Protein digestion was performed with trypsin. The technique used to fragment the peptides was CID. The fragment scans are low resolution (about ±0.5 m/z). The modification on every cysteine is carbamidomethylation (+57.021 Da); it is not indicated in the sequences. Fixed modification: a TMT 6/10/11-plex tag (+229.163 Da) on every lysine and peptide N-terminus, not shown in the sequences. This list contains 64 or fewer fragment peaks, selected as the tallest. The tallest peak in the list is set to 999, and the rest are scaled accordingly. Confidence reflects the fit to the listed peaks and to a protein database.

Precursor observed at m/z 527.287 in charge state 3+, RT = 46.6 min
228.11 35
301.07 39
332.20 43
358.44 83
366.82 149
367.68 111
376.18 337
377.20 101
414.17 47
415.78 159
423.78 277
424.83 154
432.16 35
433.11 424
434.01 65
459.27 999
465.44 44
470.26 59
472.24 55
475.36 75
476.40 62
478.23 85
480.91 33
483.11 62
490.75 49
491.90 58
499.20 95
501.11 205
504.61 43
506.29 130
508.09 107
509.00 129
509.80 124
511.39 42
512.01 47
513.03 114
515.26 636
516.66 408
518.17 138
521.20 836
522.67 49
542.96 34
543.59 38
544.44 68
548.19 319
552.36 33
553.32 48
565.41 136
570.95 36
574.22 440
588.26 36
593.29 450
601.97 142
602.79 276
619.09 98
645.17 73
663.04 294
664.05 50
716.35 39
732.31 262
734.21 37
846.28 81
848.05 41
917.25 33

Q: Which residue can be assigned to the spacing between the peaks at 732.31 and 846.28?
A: The gap amounts to 113.97; the matching residue is asparagine (N) at residue mass 114.04.

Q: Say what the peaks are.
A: y1 (376.18), y2 (433.11), y3 (548.19), y5 (734.21), b3 (619.09), b4 (732.31), b5 (846.28), b5^2+ (423.78), b6^2+ (459.27), b7^2+ (516.66), b8^2+ (574.22), y6-18^2+ (415.78), b8-18^2+ (565.41), b9^2+ or y9-18^2+ (602.79), precursor-18^3+ (521.20), y1 13C (377.20), y2 13C (434.01)

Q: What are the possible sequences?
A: QFNINADDGK
How sure: 0.99
Alternative assignments: nothing close

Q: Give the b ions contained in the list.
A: b3, b4, b5, b6, b7 and b8.

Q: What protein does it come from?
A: Cadherin-8 (Cdh8, P97291), residues 438 to 447.

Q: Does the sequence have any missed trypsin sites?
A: It has none.